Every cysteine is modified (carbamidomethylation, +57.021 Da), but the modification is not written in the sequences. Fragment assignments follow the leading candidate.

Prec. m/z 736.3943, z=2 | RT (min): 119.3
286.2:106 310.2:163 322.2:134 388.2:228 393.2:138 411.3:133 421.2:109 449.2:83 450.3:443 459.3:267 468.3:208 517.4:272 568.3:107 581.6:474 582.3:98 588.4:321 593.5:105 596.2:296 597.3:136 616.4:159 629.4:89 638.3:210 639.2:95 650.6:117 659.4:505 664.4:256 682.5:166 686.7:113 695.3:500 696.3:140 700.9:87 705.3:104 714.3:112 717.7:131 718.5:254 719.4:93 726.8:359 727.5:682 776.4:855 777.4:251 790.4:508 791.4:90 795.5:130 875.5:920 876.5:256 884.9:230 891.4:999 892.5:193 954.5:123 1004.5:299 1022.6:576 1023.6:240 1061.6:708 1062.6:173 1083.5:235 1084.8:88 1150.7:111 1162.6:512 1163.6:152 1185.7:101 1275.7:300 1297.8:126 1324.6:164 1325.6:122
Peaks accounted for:
322.2: y2
459.3: y3
588.4: y4
659.4: y5
790.4: y6
891.4: y7
1004.5: y8
1061.6: y9
1162.6: y10
1275.7: y11
310.2: b3
411.3: b4
468.3: b5
682.5: b7
1150.7: b11
1297.8: b12
393.2: b4-H2O
450.3: b5-H2O
664.4: b7-H2O
795.5: b8-H2O
581.6: b6 or y10²⁺
727.5: parent-H2O²⁺
791.4: y6+i
892.5: y7+i
1062.6: y9+i
1163.6: y10+i
Leading candidate: [Delta:H(2)C(2)]-VALTGLTMAEHFR (85%)
Modifications: an acetaldehyde adduct on the N-terminus
Intensity explained: 50%
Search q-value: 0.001
Source protein: ATP synthase subunit beta (atpD, P37809)
Location: 228-240
Organism: Bacillus subtilis
Precursor neutral mass: 1470.774 Da
Order taken from the database: V1-A2

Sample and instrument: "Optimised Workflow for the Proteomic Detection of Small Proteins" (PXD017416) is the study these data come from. In terms of species, the sample is from Bacillus subtilis subsp. subtilis str. 168. Sample conditions: strain: 168 trp+; material: cells; extract: trypsin digest; method: LTQ Orbitrap Elite, CID. The enzyme used for digestion was trypsin. Acquired with CID fragmentation. Low-resolution MS/MS; allow 0.5 m/z on fragment masses.